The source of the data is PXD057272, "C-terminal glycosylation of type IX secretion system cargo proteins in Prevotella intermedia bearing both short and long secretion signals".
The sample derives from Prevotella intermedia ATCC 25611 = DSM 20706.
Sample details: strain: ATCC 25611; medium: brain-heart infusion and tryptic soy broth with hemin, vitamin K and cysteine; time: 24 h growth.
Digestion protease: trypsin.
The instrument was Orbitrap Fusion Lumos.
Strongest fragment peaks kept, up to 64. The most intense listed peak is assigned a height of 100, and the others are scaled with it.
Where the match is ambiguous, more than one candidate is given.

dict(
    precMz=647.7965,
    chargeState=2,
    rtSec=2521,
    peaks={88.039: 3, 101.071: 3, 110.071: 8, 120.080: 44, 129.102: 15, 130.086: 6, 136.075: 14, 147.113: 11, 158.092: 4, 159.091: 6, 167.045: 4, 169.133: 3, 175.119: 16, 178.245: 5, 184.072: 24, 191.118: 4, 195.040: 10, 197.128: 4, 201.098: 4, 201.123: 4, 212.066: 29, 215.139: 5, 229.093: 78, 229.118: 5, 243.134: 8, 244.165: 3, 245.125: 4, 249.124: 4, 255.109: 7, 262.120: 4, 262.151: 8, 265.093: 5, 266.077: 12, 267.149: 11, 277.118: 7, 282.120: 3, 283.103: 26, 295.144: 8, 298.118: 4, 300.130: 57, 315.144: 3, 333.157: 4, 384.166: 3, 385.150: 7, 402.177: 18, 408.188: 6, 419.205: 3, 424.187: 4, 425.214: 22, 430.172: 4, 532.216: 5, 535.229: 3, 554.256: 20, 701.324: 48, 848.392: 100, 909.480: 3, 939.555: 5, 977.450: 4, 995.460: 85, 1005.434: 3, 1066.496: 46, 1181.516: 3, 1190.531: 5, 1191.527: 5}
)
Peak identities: 175.119 y1; 262.151 y2; 425.214 y3; 554.256 y4; 701.324 y5; 848.392 y6; 995.460 y7; 1066.496 y8; 229.093 b2; 300.130 b3; 158.092 y1-NH3; 245.125 y2-NH3; 408.188 y3-NH3; 977.450 y7-H2O; 212.066 b2-NH3; 282.120 b3-H2O; 283.103 b3-NH3; 430.172 b4-NH3; 201.098 a2; 249.124 int(FE-CO); 267.149 int(FF-CO); 277.118 int(FE); 295.144 int(FF); 333.157 int(NAF); 424.187 int(FFE); 120.080 imm(F); 136.075 imm(Y)
Likeliest peptide: NNAFFFEYSR
Certainty: 0.99
Modifications: none
Precursor mass error: +0.5 ppm
Intensity explained: 74%
Bond coverage: 8 of 9